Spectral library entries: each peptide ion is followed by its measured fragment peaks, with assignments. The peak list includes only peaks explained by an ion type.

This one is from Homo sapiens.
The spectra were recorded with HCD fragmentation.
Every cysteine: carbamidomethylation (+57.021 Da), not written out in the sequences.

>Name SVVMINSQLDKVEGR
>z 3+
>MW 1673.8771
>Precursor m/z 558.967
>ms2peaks
[159.113,999] a2,
[175.119,22] y1,
[187.107,520] b2,
[202.082,19] int(NS),
[203.121,223] int(VM-CO),
[216.097,20] int(SQ),
[217.137,119] int(MI-CO),
[228.134,53] int(IN),
[231.116,189] int(VM),
[232.140,181] y2,
[245.132,42] int(MI),
[286.176,183] b3,
[315.165,14] int(INS),
[330.141,25] int(NSQ),
[344.200,23] int(VMI),
[359.175,36] int(MIN),
[361.182,96] y3,
[417.216,24] b4,
[443.223,29] y4-NH3,
[460.251,92] y4,
[464.248,25] y8-NH3²⁺,
[472.761,23] y8²⁺,
[507.272,16] y9-H2O²⁺,
[516.277,115] y9²⁺,
[564.295,19] y10-H2O²⁺,
[564.787,72] y10-NH3²⁺,
[573.298,369] y10²⁺,
[588.345,157] y5,
[620.835,27] y11-H2O²⁺,
[621.332,55] y11-NH3²⁺,
[629.840,557] y11²⁺,
[686.849,42] y12-NH3²⁺,
[695.360,504] y12²⁺,
[703.372,151] y6,
[735.888,17] y13-H2O²⁺,
[736.384,47] y13-NH3²⁺,
[744.894,467] y13²⁺,
[745.395,497] y13²⁺ isotope,
[799.432,17] y7-NH3,
[816.455,165] y7,
[927.487,19] y8-NH3,
[944.514,76] y8,
[1031.546,151] y9,
[1128.568,60] y10-NH3,
[1145.589,168] y10,
[1241.643,17] y11-NH3,
[1258.667,71] y11
Probability: 0.99

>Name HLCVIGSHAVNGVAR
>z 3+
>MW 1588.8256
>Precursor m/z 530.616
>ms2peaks
[110.071,999] Imm-H,
[175.119,101] y1,
[209.103,20] int(HA),
[223.155,324] a2,
[225.097,16] int(SH),
[229.128,15] y2-NH3,
[232.111,130] int(CV-CO),
[251.150,357] b2,
[260.106,109] int(CV),
[271.141,15] int(VNG),
[274.122,61] int(LC),
[282.119,20] int(GSH),
[373.190,74] int(LCV),
[395.204,16] int(IGSH),
[402.247,82] y4,
[411.180,32] b3,
[412.231,124] y8²⁺,
[443.720,107] b8-H2O²⁺,
[452.727,283] b8²⁺,
[455.745,32] y9²⁺,
[484.259,82] y10²⁺,
[488.244,147] b9²⁺,
[499.262,18] y5-NH3,
[510.250,82] b4,
[516.289,300] y5,
[524.614,45] prec-H2O³⁺,
[524.945,55] prec-NH3³⁺,
[537.780,31] b10²⁺,
[540.799,121] y11²⁺,
[590.337,64] y12²⁺,
[615.357,398] y6,
[623.330,65] b5,
[661.340,19] y13-H2O²⁺,
[661.841,38] y13-NH3²⁺,
[669.366,15] y7-NH3,
[670.349,218] y13²⁺,
[680.352,38] b6,
[686.394,451] y7,
[726.886,70] y14²⁺,
[739.390,40] a7,
[749.375,99] b7-H2O,
[767.385,140] b7,
[823.453,87] y8,
[910.487,49] y9,
[967.502,185] y10,
[1080.589,96] y11,
[1179.665,21] y12
Probability: 0.99

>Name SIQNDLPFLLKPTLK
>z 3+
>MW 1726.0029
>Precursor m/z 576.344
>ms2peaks
[120.082,22] Imm-F,
[129.103,76] y1-H2O,
[130.087,35] y1-NH3,
[147.114,54] y1,
[173.130,999] a2,
[201.125,185] b2,
[217.135,81] int(PF-CO),
[230.079,96] int(ND),
[242.188,24] y2-H2O,
[243.110,37] int(QN),
[245.130,93] int(PF),
[260.199,29] y2,
[329.185,28] b3,
[343.163,75] int(NDL),
[358.139,121] int(QND),
[358.214,131] int(LPF),
[406.786,19] y7²⁺,
[426.201,60] b4-NH3,
[440.289,61] y4-H2O,
[443.233,22] b4,
[458.300,260] y4,
[471.224,44] int(IQND),
[471.300,61] int(LPFL),
[480.321,29] y8²⁺,
[528.849,379] y9²⁺,
[568.385,19] y5-H2O,
[585.391,84] y10²⁺,
[586.397,138] y5,
[599.396,46] int(PFLLK),
[642.903,40] y11²⁺,
[699.482,138] y6,
[699.925,50] y12²⁺,
[754.950,82] y13-H2O²⁺,
[755.446,191] y13-NH3²⁺,
[763.955,57] y13²⁺,
[812.564,113] y7,
[959.635,68] y8,
[1056.689,388] y9,
[1169.776,22] y10
Probability: 0.99

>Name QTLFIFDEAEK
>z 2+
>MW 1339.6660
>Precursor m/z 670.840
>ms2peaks
[120.081,999] Imm-F,
[129.102,183] y1-H2O,
[130.086,112] y1-NH3,
[147.113,154] y1,
[187.144,52] int(TL-CO),
[201.087,55] int(EA),
[202.118,85] a2,
[212.103,351] b2-H2O,
[213.087,117] b2-NH3,
[215.140,26] int(TL),
[230.114,223] b2,
[233.165,258] int(LF-CO),
[245.076,106] int(DE),
[258.145,193] y2-H2O,
[261.160,146] int(LF),
[263.104,110] int(FD),
[276.156,116] y2,
[316.114,104] int(DEA),
[325.186,223] b3-H2O,
[326.168,115] b3-NH3,
[343.198,98] b3,
[347.193,256] y3,
[392.145,120] int(FDE),
[445.157,25] int(DEAE),
[458.224,185] y4-H2O,
[463.182,112] int(FDEA),
[472.255,219] b4-H2O,
[473.243,180] b4-NH3,
[476.236,363] y4,
[505.233,42] int(IFDE),
[585.340,136] b5-H2O,
[591.262,254] y5,
[661.835,173] prec-H2O²⁺,
[662.337,221] prec-H2O²⁺ isotope,
[720.323,46] y6-H2O,
[738.330,948] y6,
[847.437,137] b7-H2O,
[851.415,633] y7,
[976.476,74] b8-H2O,
[998.484,420] y8,
[1047.512,62] b9-H2O,
[1111.564,234] y9,
[1176.563,39] b10-H2O
Probability: 0.99

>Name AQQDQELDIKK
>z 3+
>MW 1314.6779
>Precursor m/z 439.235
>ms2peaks
[129.103,738] y1-H2O,
[130.087,109] y1-NH3,
[147.113,356] y1,
[183.077,444] b2-NH3,
[200.104,483] b2,
[242.187,87] int(IK),
[244.094,224] int(QD),
[257.199,59] y2-H2O,
[275.208,328] y2,
[308.705,80] y5²⁺,
[388.293,386] y3,
[426.160,58] b4-NH3,
[428.746,228] y7-NH3²⁺,
[443.196,62] b4,
[503.321,511] y4,
[549.796,368] y9-H2O²⁺,
[550.292,999] y9-NH3²⁺,
[558.805,78] y9²⁺,
[614.321,392] y10-NH3²⁺,
[616.404,537] y5,
[700.285,60] b6,
[745.450,271] y6,
[856.482,64] y7-NH3
Probability: 0.99